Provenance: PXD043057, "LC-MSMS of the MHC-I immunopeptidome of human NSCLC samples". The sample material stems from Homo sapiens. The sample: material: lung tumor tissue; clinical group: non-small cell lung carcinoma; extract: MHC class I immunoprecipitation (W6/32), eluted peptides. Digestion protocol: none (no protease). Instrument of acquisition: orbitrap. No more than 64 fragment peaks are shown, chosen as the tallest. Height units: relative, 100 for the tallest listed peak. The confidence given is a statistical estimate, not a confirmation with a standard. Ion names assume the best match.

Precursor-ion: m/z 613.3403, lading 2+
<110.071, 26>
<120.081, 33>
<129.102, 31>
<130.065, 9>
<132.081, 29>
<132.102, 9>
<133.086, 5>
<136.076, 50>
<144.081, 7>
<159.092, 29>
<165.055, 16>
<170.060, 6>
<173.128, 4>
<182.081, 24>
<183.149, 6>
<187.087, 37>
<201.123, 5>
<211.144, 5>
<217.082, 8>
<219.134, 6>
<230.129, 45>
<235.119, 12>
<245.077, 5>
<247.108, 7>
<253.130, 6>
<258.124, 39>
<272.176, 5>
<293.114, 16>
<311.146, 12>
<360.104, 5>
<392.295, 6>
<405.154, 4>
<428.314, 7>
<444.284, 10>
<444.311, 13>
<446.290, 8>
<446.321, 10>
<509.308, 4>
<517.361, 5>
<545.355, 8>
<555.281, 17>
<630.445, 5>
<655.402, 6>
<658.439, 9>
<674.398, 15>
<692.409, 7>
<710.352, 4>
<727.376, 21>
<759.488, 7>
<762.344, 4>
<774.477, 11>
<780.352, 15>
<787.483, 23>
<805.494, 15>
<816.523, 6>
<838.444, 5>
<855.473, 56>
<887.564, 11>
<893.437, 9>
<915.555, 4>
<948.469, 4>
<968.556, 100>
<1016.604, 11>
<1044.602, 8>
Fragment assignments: 968.556 y(7); 855.473 y(6); 136.076 Imm-Y; 230.129 a(2); 258.124 b(2); 120.081 Imm-F; 159.092 Imm-W; 182.081 y(1); 727.376 y(5); 293.114 y(2)-18; 887.564 a(7); 1016.604 a(8); 545.355 internal LKRF; 1044.602 b(8); 655.402 b(5); 838.444 y(6)-17; 915.555 b(7); 710.352 y(5)-17
Best candidate: AWLKRFLEY - 99%
Monoisotopic mass: 1224.6655 Da; Protein's organism: Homo sapiens